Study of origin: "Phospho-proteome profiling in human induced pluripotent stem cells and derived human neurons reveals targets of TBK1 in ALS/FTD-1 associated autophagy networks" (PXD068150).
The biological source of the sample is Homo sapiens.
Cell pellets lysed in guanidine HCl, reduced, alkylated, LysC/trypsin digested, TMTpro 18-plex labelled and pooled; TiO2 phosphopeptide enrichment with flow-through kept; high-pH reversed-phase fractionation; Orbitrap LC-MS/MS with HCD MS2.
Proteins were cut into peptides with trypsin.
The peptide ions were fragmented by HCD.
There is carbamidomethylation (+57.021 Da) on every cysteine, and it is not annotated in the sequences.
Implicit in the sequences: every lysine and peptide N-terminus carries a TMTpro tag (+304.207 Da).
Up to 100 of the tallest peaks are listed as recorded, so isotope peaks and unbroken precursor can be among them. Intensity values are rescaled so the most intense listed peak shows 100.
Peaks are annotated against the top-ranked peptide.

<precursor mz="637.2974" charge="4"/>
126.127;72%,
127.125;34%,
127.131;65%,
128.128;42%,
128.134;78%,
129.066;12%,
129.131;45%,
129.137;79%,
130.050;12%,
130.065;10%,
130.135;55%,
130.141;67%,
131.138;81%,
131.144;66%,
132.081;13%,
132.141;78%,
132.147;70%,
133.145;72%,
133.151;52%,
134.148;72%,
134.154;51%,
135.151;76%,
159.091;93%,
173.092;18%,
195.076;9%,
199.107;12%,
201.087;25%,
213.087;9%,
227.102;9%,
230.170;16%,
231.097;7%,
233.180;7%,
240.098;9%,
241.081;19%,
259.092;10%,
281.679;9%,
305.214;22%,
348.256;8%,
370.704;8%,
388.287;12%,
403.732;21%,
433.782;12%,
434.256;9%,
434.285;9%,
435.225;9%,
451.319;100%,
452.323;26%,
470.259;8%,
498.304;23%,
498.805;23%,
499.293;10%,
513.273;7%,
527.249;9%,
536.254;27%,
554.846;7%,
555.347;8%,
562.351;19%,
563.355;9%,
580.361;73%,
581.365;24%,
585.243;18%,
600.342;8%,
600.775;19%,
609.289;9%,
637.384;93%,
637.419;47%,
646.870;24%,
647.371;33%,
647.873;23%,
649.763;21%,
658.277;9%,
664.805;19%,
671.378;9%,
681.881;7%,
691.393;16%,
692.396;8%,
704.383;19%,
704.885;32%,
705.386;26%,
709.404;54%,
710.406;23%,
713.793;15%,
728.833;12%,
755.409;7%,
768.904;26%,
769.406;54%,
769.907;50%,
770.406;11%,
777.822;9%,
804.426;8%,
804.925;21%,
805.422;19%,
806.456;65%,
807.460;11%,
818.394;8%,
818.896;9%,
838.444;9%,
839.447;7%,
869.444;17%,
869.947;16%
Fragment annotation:
451.319: y1
159.091: imm(W)
131.138: tag reporter
129.137: tag reporter
128.134: tag reporter
132.141: tag reporter
135.151: tag reporter
580.361: y2
126.127: tag reporter
134.148: tag reporter
133.145: tag reporter
132.147: tag reporter
130.141: tag reporter
131.144: tag reporter
806.456: y4
127.131: tag reporter
130.135: tag reporter
709.404: y3
133.151: tag reporter
134.154: tag reporter
129.131: tag reporter
128.128: tag reporter
127.125: tag reporter
536.254: b8-H3PO4++
452.323: y1 isotope
581.365: y2 isotope
710.406: y3 isotope
305.214: cleaved tag
649.763: b9++
403.732: y4++
600.775: b9-H3PO4++
241.081: internal EE-H2O
664.805: b10-H3PO4++
562.351: y2-H2O
173.092: internal TA
585.243: b8++
869.444: b6-H3PO4
691.393: y3-H2O
713.793: b10++
728.833: b11-H3PO4++
199.107: internal PE-CO
807.460: y4 isotope
259.092: internal EE
499.293: b2
227.102: internal PE
435.225: b6-H3PO4++
281.679: y2-H2O++
777.822: b11++
671.378: b4
563.355: y2-H2O isotope
692.396: y3-H2O isotope
370.704: b5-H3PO4++
600.342: b3
231.097: internal EE-CO
Interpretation: GHTAS(+79.97)ESDEQQWPEEK
Probability: 98%
Modifications: phosphorylation on S5
Chemical formula: C93[13C]14H163N24[15N]4O41P
Calculated monoisotopic mass: 2545.1619 Da
Backbone bonds with an ion: 11 of 15
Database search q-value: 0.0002
Source protein: Sister chromatid cohesion protein PDS5 homolog B (PDS5B, Q9NTI5)
Residues: 1253-1268